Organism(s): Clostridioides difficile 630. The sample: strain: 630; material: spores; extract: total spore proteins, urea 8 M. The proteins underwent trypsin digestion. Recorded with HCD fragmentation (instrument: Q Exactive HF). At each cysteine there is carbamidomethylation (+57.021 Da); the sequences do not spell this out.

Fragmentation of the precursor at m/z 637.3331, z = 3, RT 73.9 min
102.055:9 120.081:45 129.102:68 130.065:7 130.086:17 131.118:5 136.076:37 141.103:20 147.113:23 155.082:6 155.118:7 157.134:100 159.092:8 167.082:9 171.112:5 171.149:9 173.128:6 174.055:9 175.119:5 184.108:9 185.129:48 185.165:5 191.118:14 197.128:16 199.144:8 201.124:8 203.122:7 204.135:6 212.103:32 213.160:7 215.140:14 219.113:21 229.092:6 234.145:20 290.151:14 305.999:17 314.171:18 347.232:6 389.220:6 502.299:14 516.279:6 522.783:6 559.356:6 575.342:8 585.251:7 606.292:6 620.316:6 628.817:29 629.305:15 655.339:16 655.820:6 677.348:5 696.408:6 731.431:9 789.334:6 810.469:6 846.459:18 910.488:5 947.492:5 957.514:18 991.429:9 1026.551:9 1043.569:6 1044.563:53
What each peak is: immonium E = 102.055, y1-H2O = 129.102, y1-NH3 = 130.086, y1 = 147.113, a2 = 157.134, b2 = 185.129, y2 = 234.145, b3 = 314.171, y3 = 347.232, y10 2+ = 522.783, y5 = 575.342, internal-PTDGVD = 585.251, b6 = 655.339, y7 = 731.431, y8 = 846.459, y10-H2O = 1026.551, y10 = 1044.563
Plausible peptides:
- AIEINNPNPTDGVDILSK 0.99
Mods: none
Elemental formula: C82H136N22O30
Precursor error: -0.9 ppm
Bond coverage: 10 of 17
Organism: Clostridioides difficile
Measured neutral mass: 1908.977 Da
Order not shown by the fragments: A1-I2, I4-N6, P7-N8, P9-T10, G12-V13, D14-I15